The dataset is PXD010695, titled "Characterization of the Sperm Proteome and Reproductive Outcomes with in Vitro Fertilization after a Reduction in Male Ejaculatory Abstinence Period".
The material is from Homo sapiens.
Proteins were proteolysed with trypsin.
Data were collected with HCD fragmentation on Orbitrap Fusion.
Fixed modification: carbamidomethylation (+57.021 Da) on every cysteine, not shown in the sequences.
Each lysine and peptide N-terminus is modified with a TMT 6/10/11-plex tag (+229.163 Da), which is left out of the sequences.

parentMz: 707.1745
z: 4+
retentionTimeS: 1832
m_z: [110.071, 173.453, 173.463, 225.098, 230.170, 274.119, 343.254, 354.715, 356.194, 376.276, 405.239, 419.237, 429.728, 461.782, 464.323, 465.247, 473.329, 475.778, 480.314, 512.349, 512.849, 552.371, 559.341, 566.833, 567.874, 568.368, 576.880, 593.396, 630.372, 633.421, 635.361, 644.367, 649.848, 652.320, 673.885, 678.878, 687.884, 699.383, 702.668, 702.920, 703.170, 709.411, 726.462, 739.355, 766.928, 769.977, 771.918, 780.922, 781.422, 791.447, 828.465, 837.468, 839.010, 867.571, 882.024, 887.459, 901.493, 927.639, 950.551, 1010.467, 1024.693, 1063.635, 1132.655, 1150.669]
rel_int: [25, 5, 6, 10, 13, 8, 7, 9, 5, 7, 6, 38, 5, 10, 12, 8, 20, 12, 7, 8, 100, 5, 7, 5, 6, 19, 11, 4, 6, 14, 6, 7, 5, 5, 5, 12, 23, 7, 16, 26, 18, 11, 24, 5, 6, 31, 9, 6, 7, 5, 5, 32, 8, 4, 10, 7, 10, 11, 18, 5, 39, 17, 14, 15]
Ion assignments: y1 (376.276), y2 (473.329), y4 (927.639), y4++ (464.323), y5 (1024.693), y5++ (512.849), y6++ (576.880), y7++ (633.421), y8++ (726.462), y9++ (769.977), y10+++ (559.341), y11++ (882.024), b1 (343.254), b2 (480.314), b3 (593.396), b4++ (354.715), b5 (837.468), b5++ (419.237), b6 (950.551), b6++ (475.778), b7 (1063.635), b8 (1150.669), b9++ (644.367), b10++ (687.884), b11++ (780.922), b13++ (901.493), y6-NH3++ (568.368), b8-H2O (1132.655), b8-H2O++ (566.833), b9-H2O++ (635.361), b10-H2O++ (678.878), b11-H2O++ (771.918), p-H2O++++ (702.668), p-NH3++++ (702.920), int. SH (225.098), int. SW (274.119), int. PPK (552.371), immonium H (110.071), cleaved tag (230.170), p-NH3++++ isotope (703.170), b11++ isotope (781.422)
What it could be:
1) LHIDEILSHSWLQPPKPK (prob. 0.99)
Elemental formula: C124[13C]12H216N29[15N]3O32; Error: +4.1 ppm; Intensity explained: 83%; Neutral mass: 2824.669 Da